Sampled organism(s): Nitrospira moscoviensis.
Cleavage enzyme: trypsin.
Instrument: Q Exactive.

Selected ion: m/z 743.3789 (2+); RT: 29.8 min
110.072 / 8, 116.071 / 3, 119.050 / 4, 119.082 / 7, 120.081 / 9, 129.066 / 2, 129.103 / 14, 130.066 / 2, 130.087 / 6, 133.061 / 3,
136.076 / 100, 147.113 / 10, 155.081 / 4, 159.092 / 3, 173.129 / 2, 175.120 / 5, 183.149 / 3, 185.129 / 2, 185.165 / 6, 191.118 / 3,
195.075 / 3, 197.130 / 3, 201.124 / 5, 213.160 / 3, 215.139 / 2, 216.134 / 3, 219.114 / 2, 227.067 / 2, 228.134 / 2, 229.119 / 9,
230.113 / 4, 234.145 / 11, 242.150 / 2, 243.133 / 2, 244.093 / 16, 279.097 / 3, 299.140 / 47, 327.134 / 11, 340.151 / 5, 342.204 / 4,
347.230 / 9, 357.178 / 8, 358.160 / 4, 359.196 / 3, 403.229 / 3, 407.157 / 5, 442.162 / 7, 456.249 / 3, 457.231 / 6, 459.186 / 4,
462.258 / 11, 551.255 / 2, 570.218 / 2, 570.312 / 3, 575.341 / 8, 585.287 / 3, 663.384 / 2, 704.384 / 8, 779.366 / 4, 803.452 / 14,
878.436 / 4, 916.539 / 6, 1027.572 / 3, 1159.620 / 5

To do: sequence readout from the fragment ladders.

The precursor sits at m/z 743.3789 with charge 2+, so the neutral mass is 1484.743 Da.

Stepping through the y ions from the C-terminus, beginning from water plus a proton (19.018):
y1 147.113: +128.095 = K
y2 234.145: +87.032 = S
y3 347.230: +113.085 = L/I
y4 462.258: +115.028 = D
y5 575.341: +113.083 = L/I
y6 704.384: +129.043 = E
y7 803.452: +99.068 = V
y8 916.539: +113.087 = L/I
y10 1159.620: +243.081 = tentatively D + Q, or E + N, or G + W, order unknown
From: last y ion; to: whole peptide (MH+); difference: 326.13 = maybe Y + Y

Reading from the N-terminal end, the b series starts at a proton (1.007):
b2 327.134: +326.127 = maybe Y + Y
b3 442.162: +115.028 = D
b4 570.218: +128.056 = Q

So far the sequence reads <gap 326.127>DQLVELDLSK, with masses in place of the unread parts. L stands for leucine or isoleucine, which have the same mass.

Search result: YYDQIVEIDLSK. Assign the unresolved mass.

YY weighs 326.127, for the gap of 326.127.
Whole peptide: calculated 1484.740 Da, measured 1484.743.

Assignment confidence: 0.99
Ion assignments: 136.08: immonium Y, 299.14: a2, 244.09: DQ internal, 129.10: y1-18, 803.45: y7, 462.26: y4, 327.13: b2, 234.15: y2, 147.11: y1, 229.12: VE internal, 347.23: y3, 704.38: y6, 575.34: y5, 357.18: DQI internal, 442.16: b3, 185.17: IV-28 internal, 457.23: VEID internal, 130.09: y1-17, 916.54: y8, 407.16: YDQ internal, 340.15: EID-18 internal, 1159.62: y10, 201.12: LS internal, 342.20: IVE internal, 358.16: EID internal, 216.13: y2-18, 279.10: YD internal, 456.25: DQIV internal, 213.16: IV internal, 1027.57: y9-17, 243.13: EI internal, 242.15: QI internal, 570.22: b4, 173.13: LS-28 internal, 215.14: EI-28 internal